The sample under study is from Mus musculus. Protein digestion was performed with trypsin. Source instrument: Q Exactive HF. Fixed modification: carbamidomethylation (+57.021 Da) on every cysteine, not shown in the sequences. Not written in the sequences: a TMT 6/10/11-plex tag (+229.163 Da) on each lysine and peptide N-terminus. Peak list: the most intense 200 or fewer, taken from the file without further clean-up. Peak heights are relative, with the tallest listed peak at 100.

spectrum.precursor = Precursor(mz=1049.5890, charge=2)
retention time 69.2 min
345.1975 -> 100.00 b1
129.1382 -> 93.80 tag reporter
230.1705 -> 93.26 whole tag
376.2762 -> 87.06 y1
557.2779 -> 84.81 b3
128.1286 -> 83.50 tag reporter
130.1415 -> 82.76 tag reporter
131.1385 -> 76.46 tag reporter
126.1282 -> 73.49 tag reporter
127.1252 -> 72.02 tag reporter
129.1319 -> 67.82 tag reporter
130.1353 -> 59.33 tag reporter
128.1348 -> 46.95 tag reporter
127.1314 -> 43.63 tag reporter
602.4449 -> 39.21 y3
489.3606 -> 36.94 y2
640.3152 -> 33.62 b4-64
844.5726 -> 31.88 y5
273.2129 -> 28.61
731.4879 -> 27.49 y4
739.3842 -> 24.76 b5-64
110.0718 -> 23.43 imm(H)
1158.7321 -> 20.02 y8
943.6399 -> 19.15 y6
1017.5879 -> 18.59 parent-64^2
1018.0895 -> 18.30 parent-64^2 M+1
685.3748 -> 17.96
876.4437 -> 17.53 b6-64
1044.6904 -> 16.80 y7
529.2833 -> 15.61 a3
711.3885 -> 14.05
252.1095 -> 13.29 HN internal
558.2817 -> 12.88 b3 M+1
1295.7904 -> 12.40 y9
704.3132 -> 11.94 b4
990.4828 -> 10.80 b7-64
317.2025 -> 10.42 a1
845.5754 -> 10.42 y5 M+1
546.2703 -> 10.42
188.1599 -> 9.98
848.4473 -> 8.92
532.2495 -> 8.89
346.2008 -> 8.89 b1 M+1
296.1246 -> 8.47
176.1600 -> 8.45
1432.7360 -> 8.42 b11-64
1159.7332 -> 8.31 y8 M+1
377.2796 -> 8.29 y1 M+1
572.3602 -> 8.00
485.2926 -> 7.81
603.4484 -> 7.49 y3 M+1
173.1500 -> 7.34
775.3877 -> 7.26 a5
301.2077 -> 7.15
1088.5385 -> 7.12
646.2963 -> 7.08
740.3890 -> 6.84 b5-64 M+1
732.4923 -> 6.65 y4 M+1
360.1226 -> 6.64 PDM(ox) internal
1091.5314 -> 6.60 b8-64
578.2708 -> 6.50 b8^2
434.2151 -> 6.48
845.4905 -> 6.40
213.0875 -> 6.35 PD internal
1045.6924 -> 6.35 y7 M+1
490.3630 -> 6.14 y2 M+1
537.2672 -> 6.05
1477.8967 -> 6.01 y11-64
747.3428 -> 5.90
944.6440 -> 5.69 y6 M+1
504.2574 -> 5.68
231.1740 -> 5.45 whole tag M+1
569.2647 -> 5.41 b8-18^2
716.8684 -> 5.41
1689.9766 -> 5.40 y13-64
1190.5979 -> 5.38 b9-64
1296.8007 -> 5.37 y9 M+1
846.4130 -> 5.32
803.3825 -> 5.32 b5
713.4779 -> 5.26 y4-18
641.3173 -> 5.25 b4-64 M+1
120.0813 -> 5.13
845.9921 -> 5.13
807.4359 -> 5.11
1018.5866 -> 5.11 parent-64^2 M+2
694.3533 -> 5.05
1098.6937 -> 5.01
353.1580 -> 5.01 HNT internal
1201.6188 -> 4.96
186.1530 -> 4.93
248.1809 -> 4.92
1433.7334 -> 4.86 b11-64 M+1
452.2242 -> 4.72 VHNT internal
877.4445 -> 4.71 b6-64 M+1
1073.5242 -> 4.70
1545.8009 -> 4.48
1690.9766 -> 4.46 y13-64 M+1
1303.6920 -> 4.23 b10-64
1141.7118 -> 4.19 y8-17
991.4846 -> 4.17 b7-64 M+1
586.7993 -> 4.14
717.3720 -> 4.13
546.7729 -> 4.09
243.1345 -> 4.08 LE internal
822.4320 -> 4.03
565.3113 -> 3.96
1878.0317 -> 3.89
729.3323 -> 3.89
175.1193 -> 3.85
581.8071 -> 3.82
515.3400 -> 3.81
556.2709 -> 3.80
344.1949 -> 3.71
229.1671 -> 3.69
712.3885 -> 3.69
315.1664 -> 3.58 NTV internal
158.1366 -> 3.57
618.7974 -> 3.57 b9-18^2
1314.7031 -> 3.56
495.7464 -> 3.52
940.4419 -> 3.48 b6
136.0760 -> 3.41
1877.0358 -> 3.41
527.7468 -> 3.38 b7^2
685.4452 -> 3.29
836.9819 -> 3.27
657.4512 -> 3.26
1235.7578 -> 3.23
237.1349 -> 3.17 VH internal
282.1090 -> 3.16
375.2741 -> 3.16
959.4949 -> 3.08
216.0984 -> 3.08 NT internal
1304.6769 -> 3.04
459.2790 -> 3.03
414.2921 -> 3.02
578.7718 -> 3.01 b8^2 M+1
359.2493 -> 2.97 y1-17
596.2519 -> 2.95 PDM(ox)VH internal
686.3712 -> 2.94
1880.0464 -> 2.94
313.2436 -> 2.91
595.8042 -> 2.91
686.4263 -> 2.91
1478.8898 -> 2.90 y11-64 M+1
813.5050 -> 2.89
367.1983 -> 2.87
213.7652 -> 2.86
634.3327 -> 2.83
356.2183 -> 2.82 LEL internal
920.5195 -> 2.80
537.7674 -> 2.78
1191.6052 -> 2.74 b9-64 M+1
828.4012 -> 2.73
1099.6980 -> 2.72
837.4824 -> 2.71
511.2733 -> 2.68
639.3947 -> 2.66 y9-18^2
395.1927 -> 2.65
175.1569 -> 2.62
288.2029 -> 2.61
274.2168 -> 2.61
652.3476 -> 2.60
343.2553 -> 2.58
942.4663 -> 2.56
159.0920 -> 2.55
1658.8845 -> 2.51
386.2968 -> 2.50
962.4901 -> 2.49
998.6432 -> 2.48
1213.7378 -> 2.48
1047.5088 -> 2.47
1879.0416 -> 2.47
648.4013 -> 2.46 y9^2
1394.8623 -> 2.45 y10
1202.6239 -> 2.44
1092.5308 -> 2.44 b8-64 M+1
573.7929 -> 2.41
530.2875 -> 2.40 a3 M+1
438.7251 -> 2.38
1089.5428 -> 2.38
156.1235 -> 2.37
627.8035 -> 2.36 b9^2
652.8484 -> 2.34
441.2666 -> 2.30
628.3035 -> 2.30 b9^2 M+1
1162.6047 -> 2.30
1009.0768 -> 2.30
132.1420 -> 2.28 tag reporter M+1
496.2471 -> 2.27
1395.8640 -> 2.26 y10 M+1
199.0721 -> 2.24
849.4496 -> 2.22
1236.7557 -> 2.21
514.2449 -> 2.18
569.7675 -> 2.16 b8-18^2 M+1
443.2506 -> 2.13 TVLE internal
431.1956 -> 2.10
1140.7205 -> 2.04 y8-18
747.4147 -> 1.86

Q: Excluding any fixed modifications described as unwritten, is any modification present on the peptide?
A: Yes. Present: oxidation on M4.

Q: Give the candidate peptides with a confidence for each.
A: DPDM(ox)VHNTVLELIK
How sure: firm, 99%
Competing matches: none in contention

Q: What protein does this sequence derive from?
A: 2,4-dienoyl-CoA reductase [(3E)-enoyl-CoA-producing], mitochondrial (Decr1, Q9CQ62), residues 120 to 133.

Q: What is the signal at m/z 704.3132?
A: The signal at m/z 704.3132 corresponds to b4, namely the first 4 residues (DPDM), charge 1+.

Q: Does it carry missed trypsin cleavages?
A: Zero.